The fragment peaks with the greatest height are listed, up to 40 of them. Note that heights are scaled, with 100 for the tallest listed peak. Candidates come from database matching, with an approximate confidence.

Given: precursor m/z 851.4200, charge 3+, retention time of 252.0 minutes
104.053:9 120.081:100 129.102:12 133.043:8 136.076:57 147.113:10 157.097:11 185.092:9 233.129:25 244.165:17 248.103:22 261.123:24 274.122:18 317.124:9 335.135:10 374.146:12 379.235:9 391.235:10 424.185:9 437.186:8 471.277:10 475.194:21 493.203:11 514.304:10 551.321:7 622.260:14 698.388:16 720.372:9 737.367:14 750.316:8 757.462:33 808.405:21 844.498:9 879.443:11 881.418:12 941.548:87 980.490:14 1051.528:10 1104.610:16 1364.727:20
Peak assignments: 147.113 [y1], 244.165 [y2], 391.235 [y3], 757.462 [y7], 379.235 [y7(2+)], 844.498 [y8], 941.548 [y9], 471.277 [y9(2+)], 1104.610 [y10], 1364.727 [y12], 248.103 [b2], 335.135 [b3], 493.203 [b5], 881.418 [b8], 129.102 [y1-18], 317.124 [b3-18], 374.146 [b4-18], 475.194 [b5-18], 622.260 [b6-18], 750.316 [b7-18], 157.097 [internal GV], 185.092 [internal PS], 233.129 [internal PY-28], 261.123 [internal PY], 274.122 [internal LC(cam)], 424.185 [internal PYY], 514.304 [internal PGVLF], 551.321 [internal PSPGVL], 120.081 [imm F], 133.043 [imm C(cam)], 136.076 [imm Y]
Best hit: (carb)-GFSGTFQLC(cam)FPYYPSPGVLFPK (near certain, 99%)
Theoretical neutral mass: 2551.2246 Da
Matched intensity: 85%
Protein match: Heterochromatin protein 1-binding protein 3 (HP1BP3, Q5SSJ5)
Residues: 404-425
Observed mass: 2551.238 Da

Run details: organism=Homo sapiens. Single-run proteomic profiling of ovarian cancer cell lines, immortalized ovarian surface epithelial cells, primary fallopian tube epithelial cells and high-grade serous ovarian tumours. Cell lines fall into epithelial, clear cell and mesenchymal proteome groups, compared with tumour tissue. Proteolytic enzyme: trypsin. MS2 fragmentation method: HCD.